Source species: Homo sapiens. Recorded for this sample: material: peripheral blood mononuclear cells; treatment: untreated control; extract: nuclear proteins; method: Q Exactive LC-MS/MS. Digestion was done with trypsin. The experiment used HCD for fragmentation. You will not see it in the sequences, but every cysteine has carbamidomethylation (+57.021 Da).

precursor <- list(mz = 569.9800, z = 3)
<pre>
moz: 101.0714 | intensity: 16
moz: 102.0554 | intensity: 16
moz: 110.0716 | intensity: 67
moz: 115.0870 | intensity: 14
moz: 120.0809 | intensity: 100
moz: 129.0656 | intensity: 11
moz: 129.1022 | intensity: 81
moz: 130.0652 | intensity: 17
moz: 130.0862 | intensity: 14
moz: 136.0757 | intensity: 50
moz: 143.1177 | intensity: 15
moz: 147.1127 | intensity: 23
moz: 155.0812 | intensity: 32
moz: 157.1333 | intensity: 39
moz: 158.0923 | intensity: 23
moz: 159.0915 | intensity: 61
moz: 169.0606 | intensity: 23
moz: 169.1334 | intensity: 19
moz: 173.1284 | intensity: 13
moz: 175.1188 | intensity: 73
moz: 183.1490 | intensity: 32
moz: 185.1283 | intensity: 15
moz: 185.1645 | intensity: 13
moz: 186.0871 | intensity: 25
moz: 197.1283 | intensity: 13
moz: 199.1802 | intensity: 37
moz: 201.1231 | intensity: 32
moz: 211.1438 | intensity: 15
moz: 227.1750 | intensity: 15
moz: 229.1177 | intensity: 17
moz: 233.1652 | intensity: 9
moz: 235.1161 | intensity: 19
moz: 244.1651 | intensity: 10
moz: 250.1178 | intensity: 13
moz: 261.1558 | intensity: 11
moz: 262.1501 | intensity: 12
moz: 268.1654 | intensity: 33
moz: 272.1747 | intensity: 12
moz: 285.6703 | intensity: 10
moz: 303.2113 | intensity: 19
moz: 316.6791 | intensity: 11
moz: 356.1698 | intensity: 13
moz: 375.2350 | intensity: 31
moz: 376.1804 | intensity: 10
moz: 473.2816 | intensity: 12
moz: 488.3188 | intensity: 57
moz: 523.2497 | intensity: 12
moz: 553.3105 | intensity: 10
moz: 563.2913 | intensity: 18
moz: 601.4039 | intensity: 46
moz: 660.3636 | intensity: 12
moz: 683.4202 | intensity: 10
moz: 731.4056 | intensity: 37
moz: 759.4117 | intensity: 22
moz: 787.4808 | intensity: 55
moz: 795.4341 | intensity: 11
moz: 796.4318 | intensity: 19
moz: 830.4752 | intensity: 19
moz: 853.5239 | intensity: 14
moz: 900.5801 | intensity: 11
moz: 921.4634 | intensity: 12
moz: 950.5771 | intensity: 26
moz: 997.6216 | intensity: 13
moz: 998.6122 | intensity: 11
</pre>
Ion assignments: 175.1188 y1, 262.1501 y2, 375.2350 y3, 488.3188 y4, 601.4039 y5, 787.4808 y6, 997.6216 y8, 523.2497 b4, 356.1698 b6²⁺, 921.4634 b8, 158.0923 y1-NH3, 110.0716 imm. H, 159.0915 imm. W
Call: KCPHSTPLWLLLSR, 90%
Chemical formula: C78H126N22O19S; Monoisotopic mass: 1706.9290 Da; Share of listed intensity explained: 31%; Organism: Homo sapiens; Measured neutral mass: 1706.918 Da; Stretches of unproven order: K1-H4, S5-T6, P7-L8